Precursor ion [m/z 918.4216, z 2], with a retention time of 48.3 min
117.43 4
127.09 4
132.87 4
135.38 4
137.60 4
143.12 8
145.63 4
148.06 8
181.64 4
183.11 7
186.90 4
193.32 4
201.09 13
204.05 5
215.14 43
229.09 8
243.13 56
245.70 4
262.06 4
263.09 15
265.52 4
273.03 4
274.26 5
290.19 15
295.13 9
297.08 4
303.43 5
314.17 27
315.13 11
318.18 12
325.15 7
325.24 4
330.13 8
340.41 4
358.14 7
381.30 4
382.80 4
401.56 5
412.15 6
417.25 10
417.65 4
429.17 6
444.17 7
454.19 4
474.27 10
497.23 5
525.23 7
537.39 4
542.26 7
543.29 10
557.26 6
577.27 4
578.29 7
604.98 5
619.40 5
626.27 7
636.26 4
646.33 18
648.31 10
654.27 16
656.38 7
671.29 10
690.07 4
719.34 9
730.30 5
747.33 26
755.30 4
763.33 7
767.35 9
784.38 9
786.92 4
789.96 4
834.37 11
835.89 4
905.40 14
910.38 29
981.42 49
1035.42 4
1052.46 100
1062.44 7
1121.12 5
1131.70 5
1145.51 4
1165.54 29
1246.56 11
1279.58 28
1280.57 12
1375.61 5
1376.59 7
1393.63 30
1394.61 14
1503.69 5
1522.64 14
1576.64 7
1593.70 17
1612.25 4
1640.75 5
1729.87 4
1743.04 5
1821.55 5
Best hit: LEAENNLAAYRQEADE
Certainty: very strong
Elemental formula: C76H118N22O31; Monoisotopic mass: 1834.8333 Da; Backbone bonds with an ion: 11 of 15; Source protein: Glial fibrillary acidic protein (GFAP, P14136); Protein positions: 163-178; Taxon: Homo sapiens; Observed mass: 1834.829 Da; Residues whose order the peaks leave open: L1-E2, R11-A14
What each peak is: 148.06 [y1], 201.09 [internal-EA], 215.14 [a2], 229.09 [internal-NN], 243.13 [b2], 263.09 [y2], 314.17 [b3], 315.13 [internal-AEN], 330.13 [internal-EAE], 358.14 [internal-ENN], 429.17 [internal-AENN], 444.17 [internal-EAEN], 557.26 [b5], 577.27 [internal-YRQE], 654.27 [b6-NH3], 671.29 [b6], 730.30 [y6-NH3], 747.33 [y6], 767.35 [b7-NH3], 784.38 [b7], 835.89 [b15-H2O²⁺], 910.38 [y7], 981.42 [y8], 1052.46 [y9], 1165.54 [y10], 1279.58 [y11], 1375.61 [y12-H2O], 1376.59 [y12-NH3], 1393.63 [y12], 1593.70 [y14]

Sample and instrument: Organism: Homo sapiens. The fragments were produced by HCD.